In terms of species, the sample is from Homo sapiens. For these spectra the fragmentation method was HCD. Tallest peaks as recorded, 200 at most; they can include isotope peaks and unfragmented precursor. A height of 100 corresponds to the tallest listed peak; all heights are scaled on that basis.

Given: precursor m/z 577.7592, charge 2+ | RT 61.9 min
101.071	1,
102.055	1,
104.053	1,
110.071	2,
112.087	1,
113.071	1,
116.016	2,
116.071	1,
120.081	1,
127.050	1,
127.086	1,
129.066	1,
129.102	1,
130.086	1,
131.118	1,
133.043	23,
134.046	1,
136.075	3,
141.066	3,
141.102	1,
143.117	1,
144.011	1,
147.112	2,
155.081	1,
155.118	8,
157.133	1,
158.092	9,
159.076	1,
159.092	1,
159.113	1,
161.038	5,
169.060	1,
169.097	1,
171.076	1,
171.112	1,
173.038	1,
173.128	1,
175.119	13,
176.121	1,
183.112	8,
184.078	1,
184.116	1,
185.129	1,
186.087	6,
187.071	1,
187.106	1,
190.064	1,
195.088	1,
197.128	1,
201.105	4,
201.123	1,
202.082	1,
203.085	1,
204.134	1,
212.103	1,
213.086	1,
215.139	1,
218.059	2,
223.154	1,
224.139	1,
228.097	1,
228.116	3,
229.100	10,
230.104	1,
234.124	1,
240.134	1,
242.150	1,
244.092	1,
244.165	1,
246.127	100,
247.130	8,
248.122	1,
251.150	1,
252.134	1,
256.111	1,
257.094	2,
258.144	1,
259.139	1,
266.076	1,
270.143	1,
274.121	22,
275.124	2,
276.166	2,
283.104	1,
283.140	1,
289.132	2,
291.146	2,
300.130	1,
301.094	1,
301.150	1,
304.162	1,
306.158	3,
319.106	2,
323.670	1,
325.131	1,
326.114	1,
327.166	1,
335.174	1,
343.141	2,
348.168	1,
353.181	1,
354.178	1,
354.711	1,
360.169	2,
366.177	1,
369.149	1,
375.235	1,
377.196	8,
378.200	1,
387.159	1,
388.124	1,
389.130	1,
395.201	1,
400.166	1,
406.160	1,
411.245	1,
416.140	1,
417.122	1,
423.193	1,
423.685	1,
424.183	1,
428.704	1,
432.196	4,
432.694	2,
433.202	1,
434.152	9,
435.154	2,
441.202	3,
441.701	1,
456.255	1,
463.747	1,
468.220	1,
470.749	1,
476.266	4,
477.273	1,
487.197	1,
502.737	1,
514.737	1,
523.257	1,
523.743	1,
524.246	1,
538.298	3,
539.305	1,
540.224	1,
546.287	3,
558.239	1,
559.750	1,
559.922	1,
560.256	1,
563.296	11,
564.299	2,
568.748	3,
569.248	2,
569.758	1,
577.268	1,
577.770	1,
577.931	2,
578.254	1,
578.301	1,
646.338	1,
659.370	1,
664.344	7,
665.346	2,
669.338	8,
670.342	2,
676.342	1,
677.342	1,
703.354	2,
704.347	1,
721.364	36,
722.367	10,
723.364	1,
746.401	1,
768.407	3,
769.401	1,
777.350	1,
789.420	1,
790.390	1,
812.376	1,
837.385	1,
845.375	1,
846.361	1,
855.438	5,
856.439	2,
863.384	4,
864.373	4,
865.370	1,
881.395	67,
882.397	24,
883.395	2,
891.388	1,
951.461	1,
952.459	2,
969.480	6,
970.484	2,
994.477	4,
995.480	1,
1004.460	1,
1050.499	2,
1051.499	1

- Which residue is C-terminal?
  It is arginine (R).

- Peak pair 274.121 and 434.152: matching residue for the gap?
  The gap amounts to 160.031; the matching residue is cysteine (C) with carbamidomethylation at residue mass 160.031.

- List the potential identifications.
    C[Carbamidomethyl]LC[Carbamidomethyl]GTSVAMR [firm, 99%]

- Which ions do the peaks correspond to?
  104.053: M immonium
112.087: R-NH3 immonium
133.043: a1
134.046: a1+i
141.066: int GT-H2O
143.117: int VA-CO
158.092: y1-NH3
159.076: int GT
159.113: int SV-CO
169.097: int SV-H2O
171.112: int VA
175.119: y1
176.121: y1+i
187.106: int SV
190.064: int C[Carbamidomethyl]G-CO
203.085: int AM
218.059: int C[Carbamidomethyl]G
240.134: int SVA-H2O
246.127: a2
247.130: a2+i
256.111: b2-H2O
258.144: int SVA
274.121: b2
275.124: b2+i
289.132: y2-NH3
301.094: int C[Carbamidomethyl]GT-H2O
306.158: y2
319.106: int C[Carbamidomethyl]GT
323.670: y6-H2O(2+)
360.169: y3-NH3
377.196: y3
378.200: y3+i
406.160: a3
416.140: b3-H2O
432.196: y8-H2O(2+)
432.694: y8-H2O(2+)+i
434.152: b3
435.154: b3+i
441.202: y8(2+)
441.701: y8(2+)+i
476.266: y4
477.273: y4+i
563.296: y5
564.299: y5+i
568.748: p-H2O(2+)
569.248: p-H2O(2+)+i
646.338: y6-H2O
664.344: y6
665.346: y6+i
703.354: y7-H2O
721.364: y7
722.367: y7+i
723.364: y7+2i
863.384: y8-H2O
864.373: y8-NH3
865.370: y8-NH3+i
881.395: y8
882.397: y8+i
883.395: y8+2i
994.477: y9
995.480: y9+i

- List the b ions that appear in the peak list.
  b2 and b3.